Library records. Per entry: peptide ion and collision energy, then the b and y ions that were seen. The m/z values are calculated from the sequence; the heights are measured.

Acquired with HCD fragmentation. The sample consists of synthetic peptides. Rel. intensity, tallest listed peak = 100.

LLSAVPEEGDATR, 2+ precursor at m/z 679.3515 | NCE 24
227.18	9	b2
314.21	4	b3
385.24	10	b4
437.70	6	y8^2
484.31	22	b5
487.23	3	y9^2
519.25	2	y5
874.39	100	y8
973.46	6	y9
1044.50	5	y10
1131.53	16	y11

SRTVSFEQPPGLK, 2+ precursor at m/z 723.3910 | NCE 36
147.11	27	y1
260.20	11	y2
317.22	9	y3
414.27	39	y4
511.32	88	y5
531.29	14	b5
678.36	22	b6
807.40	63	b7
935.46	100	b8
1186.59	13	b11

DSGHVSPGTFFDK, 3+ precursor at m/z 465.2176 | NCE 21
147.11	12	y1
203.07	23	b2
248.61	4	b5^2
262.14	13	y2
278.64	27	y4^2
292.13	43	b6^2
329.17	19	y5^2
340.65	11	b7^2
369.16	21	b8^2
397.15	10	b4
406.20	95	y7^2
409.21	51	y3
419.69	20	b9^2
449.72	7	y8^2
493.22	2	b10^2
496.22	25	b5
556.28	72	y4
567.78	2	y10^2
583.25	100	b6
596.29	43	y11^2
639.81	16	y12^2
657.32	36	y5
714.35	45	y6
737.32	31	b8
811.40	25	y7
838.37	15	b9
898.43	5	y8
985.44	1	b10
997.50	3	y9